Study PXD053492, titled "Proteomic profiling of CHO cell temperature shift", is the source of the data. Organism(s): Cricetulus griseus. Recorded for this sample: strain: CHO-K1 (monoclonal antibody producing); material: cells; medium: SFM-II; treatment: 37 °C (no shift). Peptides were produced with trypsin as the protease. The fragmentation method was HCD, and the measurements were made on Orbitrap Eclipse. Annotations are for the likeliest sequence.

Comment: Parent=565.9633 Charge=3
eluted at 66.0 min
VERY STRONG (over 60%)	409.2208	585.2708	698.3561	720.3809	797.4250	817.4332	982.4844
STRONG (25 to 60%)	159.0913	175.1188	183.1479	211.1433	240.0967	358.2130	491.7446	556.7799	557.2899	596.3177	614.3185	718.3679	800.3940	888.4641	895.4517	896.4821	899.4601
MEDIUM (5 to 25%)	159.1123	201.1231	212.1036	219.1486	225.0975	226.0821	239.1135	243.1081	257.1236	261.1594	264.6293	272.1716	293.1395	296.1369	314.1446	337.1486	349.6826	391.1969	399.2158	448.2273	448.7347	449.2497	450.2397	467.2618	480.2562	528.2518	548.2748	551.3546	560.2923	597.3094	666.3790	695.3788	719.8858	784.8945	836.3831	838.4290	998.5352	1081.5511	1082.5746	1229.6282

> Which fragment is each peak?
y5+	585.2708
y6+	698.3561
y7+	797.4250
b7+	800.3940
b6+	614.3185
b8+	899.4601
imm(W)	159.0913
y1+	175.1188
y13-NH3++	718.3679
y10-H2O++	597.3094
b8++	450.2397
b9+	998.5352
y3+	391.1969
y4+	528.2518
y4++	264.6293
y6++	349.6826
y9+	1082.5746
precursor-NH3+++	560.2923
int. HS	225.0975
y5++	293.1395
y7++	399.2158
b5-H2O+	467.2618

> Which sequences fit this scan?
KDLGAEWVVLGHSER (secure, 99%)

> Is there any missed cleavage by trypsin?
The missed-cleavage count is 1, with no cut after K1.

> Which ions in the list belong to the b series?
b6, b7, b8 and b9.

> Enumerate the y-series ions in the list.
y1, y3, y4, y5, y6, y7 and y9.